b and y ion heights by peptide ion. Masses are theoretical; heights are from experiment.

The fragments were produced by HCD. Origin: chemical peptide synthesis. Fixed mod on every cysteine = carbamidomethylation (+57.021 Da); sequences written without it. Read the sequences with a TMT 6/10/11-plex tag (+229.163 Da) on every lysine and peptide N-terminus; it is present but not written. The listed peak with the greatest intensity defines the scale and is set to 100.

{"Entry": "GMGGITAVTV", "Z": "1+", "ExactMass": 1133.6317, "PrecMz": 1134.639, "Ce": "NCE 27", "ms2": [[287.192, 2, "b1"], [418.232, 8, "b2"], [475.254, 5, "b3"], [532.275, 10, "b4"], [645.359, 33, "b5"], [746.407, 29, "b6"], [817.444, 61, "b7"], [916.512, 100, "b8"], [1017.560, 35, "b9"]]}

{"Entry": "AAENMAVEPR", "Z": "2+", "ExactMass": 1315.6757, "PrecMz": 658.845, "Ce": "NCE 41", "ms2": [[175.119, 47, "y1"], [272.172, 100, "y2"], [301.207, 18, "b1"], [372.244, 11, "b2"], [500.283, 4, "y4"], [501.287, 16, "b3"], [571.320, 3, "y5"], [615.330, 43, "b4"], [702.360, 6, "y6"], [746.370, 30, "b5"], [816.403, 8, "y7"], [817.408, 40, "b6"], [916.476, 11, "b7"], [945.446, 2, "y8"], [1016.483, 8, "y9"], [1045.519, 5, "b8"]]}

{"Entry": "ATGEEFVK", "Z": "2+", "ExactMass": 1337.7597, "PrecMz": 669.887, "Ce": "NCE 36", "ms2": [[301.207, 58, "b1"], [376.276, 100, "y1"], [402.255, 28, "b2"], [459.276, 15, "b3"], [475.344, 37, "y2"], [588.319, 41, "b4"], [622.413, 46, "y3"], [717.362, 78, "b5"], [751.455, 33, "y4"], [864.430, 70, "b6"], [880.498, 9, "y5"], [937.519, 35, "y6"], [963.498, 51, "b7"], [1038.567, 53, "y7"]]}

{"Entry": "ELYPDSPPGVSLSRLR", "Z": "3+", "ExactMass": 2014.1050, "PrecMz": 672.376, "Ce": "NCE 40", "ms2": [[175.119, 24, "y1"], [288.203, 6, "y2"], [322.714, 1, "y5²⁺"], [359.213, 59, "b1"], [366.230, 2, "y6²⁺"], [415.764, 2, "y7²⁺"], [444.304, 17, "y3"], [472.297, 79, "b2"], [492.801, 18, "y9²⁺"], [531.336, 4, "y4"], [541.327, 18, "y10²⁺"], [584.844, 23, "y11²⁺"], [635.360, 100, "b3"], [644.420, 3, "y5"], [690.883, 3, "y13²⁺"], [731.452, 12, "y6"], [830.521, 6, "y7"], [847.440, 52, "b5"], [887.542, 7, "y8"], [921.004, 1, "b15²⁺"], [934.472, 19, "b6"], [984.595, 21, "y9"], [1081.648, 4, "y10"], [1168.680, 2, "y11"]]}

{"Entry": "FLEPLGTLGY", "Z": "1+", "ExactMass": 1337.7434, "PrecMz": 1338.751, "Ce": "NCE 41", "ms2": [[182.081, 1, "y1"], [239.103, 2, "y2"], [377.239, 100, "b1"], [490.323, 44, "b2"], [619.365, 38, "b3"], [716.418, 9, "b4"], [829.502, 3, "b5"], [886.524, 3, "b6"]]}

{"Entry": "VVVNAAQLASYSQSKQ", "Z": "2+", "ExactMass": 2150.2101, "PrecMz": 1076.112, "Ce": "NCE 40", "ms2": [[329.239, 100, "b1"], [428.307, 85, "b2"], [504.334, 15, "y2"], [527.375, 36, "b3"], [591.366, 21, "y3"], [641.418, 45, "b4"], [712.456, 30, "b5"], [719.425, 8, "y4"], [783.493, 22, "b6"], [806.457, 16, "y5"], [911.551, 21, "b7"], [969.520, 7, "y6"], [1024.635, 8, "b8"], [1056.552, 12, "y7"], [1095.672, 4, "b9"], [1127.589, 8, "y8"], [1182.704, 2, "b10"], [1240.673, 6, "y9"], [1368.732, 2, "y10"], [1439.769, 3, "y11"], [1624.849, 1, "y13"]]}